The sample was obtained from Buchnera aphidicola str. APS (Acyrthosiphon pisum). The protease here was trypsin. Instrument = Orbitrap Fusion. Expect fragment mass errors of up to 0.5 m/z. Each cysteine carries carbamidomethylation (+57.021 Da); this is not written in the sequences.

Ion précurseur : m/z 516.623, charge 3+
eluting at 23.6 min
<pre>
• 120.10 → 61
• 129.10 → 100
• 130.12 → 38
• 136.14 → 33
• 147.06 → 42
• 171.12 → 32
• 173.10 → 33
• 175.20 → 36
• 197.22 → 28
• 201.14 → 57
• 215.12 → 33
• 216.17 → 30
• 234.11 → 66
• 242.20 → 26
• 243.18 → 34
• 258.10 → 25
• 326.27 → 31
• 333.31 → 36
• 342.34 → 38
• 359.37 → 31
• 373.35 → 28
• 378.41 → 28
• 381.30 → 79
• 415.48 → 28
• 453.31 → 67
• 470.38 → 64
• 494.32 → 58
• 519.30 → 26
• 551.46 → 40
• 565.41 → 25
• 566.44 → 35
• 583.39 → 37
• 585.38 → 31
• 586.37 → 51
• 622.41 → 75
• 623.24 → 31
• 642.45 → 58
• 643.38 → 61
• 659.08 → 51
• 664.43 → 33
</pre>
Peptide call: KINNITNQGAIFSK (0.99)
Calculated mass: 1546.8467 Da; Intensity explained: 39%; Backbone bonds with an ion: 9 of 13; Protein: Elongation factor Ts (tsf, P57326)
Fragment annotation: 147.06 y1, 234.11 y2, 381.30 y3, 494.32 y4, 565.41 y5, 622.41 y6, 242.20 b2, 470.38 b4, 583.39 b5, 129.10 y1-H2O, 120.10 immonium F, 623.24 y6 iso1